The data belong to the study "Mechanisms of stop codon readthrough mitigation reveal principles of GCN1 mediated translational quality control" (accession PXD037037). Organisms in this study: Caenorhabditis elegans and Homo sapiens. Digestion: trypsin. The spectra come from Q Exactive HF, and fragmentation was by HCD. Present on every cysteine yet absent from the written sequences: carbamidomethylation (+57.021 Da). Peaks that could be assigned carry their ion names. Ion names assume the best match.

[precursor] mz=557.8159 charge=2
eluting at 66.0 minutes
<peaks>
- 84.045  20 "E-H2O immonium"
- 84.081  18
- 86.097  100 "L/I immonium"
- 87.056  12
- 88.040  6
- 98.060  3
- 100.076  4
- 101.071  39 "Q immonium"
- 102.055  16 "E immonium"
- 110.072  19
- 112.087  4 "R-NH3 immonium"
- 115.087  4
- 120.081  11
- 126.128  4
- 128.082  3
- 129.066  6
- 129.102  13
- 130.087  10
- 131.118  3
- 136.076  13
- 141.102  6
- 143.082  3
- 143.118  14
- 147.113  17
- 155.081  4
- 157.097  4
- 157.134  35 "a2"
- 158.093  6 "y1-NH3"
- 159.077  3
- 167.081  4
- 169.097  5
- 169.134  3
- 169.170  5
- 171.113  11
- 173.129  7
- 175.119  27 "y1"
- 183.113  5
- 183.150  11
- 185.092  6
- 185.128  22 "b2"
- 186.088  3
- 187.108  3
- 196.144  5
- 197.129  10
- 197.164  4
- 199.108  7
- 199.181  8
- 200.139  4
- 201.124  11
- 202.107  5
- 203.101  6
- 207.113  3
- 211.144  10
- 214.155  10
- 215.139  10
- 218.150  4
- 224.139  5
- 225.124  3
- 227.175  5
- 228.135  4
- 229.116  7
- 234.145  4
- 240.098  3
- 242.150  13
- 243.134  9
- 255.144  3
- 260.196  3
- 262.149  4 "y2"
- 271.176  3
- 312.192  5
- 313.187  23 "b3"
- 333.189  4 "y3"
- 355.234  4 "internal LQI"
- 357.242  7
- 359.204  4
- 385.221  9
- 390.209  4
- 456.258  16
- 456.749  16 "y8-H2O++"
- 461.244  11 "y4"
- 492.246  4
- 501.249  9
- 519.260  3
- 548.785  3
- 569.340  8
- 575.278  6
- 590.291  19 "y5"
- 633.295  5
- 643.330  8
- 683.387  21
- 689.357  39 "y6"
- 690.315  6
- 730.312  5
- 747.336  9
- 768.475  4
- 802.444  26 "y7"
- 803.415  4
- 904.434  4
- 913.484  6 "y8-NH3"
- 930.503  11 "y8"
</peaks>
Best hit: ALQIVEQASR (confidence 99%)
Modifications: none; Theoretical neutral mass: 1113.6142 Da; Mass error: +2.7 ppm; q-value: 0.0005; Protein match: Large ribosomal subunit protein uL15m (mrpl-15, Q9BPN6); Location: 12-21; Taxon: Caenorhabditis elegans; Neutral mass: 1113.617 Da; Order not shown by the fragments: A1-L2
Looks chimeric with: RLDAINLENNETNR [z=3] - b3 385.221, y3 390.209, b4 456.258, b5 569.340, y5 633.295, b6 683.387, y6 747.336